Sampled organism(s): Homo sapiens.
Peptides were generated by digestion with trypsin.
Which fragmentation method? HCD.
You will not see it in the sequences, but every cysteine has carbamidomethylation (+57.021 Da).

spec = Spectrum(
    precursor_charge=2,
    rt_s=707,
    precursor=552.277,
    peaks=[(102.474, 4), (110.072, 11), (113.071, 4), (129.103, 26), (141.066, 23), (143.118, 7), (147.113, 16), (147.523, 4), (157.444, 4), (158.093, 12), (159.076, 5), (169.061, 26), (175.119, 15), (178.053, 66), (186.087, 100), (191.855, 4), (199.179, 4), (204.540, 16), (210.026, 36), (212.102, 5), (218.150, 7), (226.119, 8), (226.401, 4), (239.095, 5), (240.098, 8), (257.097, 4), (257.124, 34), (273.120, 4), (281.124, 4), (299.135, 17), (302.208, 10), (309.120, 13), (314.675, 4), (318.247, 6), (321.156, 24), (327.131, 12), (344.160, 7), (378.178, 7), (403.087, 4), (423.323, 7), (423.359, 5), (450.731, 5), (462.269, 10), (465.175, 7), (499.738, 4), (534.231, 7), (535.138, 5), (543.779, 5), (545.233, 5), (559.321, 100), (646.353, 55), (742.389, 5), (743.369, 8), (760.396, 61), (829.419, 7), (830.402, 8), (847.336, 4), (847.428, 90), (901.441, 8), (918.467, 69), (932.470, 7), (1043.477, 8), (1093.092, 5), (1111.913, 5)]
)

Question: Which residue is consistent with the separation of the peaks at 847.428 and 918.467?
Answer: A gap of 71.039 fits alanine (A), residue mass 71.037.

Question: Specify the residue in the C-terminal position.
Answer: That is arginine (R).

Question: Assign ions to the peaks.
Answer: 175.12 y1, 462.27 y4, 559.32 y5, 646.35 y6, 760.40 y7, 847.43 y8, 918.47 y9, 186.09 b2, 257.12 b3, 344.16 b4, 545.23 b6, 314.68 y6-H2O++, 742.39 y7-H2O, 743.37 y7-NH3, 829.42 y8-H2O, 830.40 y8-NH3, 901.44 y9-NH3, 450.73 y9-H2O++, 169.06 b2-NH3, 240.10 b3-NH3, 327.13 b4-NH3, 158.09 a2, 141.07 int(AS-H2O), 159.08 int(AS), 273.12 int(NAS), 281.12 int(NSP-H2O), 299.14 int(NSP)

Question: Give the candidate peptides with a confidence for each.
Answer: ANASNSPSSLR, confident, 99%

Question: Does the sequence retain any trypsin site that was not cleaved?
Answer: Zero.

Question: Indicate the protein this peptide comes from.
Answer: BEN domain-containing protein 3 (BEND3, Q5T5X7), residues 159 to 169.

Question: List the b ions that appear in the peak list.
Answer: b2, b3, b4 and b6.

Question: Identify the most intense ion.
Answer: m/z 186.087 represents b2, namely the first 2 residues (AN), charge 1+.